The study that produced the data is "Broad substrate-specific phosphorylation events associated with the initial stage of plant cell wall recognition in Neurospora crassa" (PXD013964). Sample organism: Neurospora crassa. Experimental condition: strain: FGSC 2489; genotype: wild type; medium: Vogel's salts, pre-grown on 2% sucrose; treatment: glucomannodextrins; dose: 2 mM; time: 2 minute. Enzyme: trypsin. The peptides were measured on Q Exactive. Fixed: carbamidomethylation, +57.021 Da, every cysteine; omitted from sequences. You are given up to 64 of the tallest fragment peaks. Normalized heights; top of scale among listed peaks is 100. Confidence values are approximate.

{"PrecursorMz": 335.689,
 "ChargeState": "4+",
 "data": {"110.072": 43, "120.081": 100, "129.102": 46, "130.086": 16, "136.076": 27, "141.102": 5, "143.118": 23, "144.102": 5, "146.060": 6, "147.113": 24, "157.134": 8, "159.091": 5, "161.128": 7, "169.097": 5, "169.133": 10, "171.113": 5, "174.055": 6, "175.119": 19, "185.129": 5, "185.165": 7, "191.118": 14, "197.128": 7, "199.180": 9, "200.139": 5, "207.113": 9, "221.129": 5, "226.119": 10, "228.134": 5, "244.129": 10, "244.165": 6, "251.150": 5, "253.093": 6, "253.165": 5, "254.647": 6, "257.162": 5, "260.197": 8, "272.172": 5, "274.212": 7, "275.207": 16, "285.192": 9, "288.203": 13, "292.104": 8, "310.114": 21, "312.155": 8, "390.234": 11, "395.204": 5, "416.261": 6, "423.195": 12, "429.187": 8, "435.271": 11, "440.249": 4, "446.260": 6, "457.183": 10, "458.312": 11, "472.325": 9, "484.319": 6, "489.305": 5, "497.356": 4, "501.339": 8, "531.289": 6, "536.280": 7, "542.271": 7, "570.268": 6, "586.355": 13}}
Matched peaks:
ion	m/z
y1	147.113
y2	275.207
y3	390.234
y4	489.305
y5	586.355
y1-H2O	129.102
y1-NH3	130.086
a2	191.118
internal-GDH	310.114
internal-PVD	312.155
internal-GDHI	423.195
internal-PVDK	440.249
internal-FGDH	457.183
immonium H	110.072
immonium F	120.081
Match: AFGDHILPVDKK - good, 90%
Modifications: none
Molecular formula: C62H98N16O17
Theoretical neutral mass: 1338.7296 Da
Bond coverage: 5 of 11
Protein: Small ribosomal subunit protein mS45 (mrps35, Q7SHB2)
Species: Neurospora crassa
Observed mass: 1338.727 Da
Residues the ladder does not order: A1-L7